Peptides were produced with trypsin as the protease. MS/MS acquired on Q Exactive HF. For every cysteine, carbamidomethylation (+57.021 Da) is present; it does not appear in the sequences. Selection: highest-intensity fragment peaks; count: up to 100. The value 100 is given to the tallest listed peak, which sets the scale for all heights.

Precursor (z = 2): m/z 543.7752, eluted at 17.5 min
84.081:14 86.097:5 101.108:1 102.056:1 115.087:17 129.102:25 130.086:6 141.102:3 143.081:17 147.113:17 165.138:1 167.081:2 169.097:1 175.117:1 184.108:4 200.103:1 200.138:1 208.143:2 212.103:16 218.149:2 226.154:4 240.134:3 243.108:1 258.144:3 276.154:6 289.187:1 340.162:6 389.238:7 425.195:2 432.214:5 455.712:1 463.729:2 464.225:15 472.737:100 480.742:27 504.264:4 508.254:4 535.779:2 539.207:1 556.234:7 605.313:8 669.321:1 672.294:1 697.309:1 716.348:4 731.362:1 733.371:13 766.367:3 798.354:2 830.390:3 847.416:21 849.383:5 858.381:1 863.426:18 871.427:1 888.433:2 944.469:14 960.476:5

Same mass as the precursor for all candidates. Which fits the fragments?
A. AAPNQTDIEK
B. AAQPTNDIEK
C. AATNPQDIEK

Option A: AAPNQTDIEK.

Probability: 99%
Annotation:
mz,ion
84.08,Imm-K-NH3
86.10,Imm-L/I
101.11,Imm-K
102.06,Imm-E
115.09,a2
129.10,y1-H2O
130.09,y1-NH3
141.10,int AP-CO
143.08,b2
147.11,y1
169.10,int AP
184.11,int PN-CO
212.10,int PN
240.13,b3
243.11,int NQ
258.14,y2-H2O
276.15,y2
340.16,int PNQ
389.24,y3
463.73,y8-H2O^2+
464.23,b5-H2O
472.74,y8^2+
504.26,y4
508.25,y9^2+
556.23,int PNQTD
605.31,y5
669.32,int PNQTDI
716.35,y6-NH3
733.37,y6
830.39,y7-NH3
847.42,y7
944.47,y8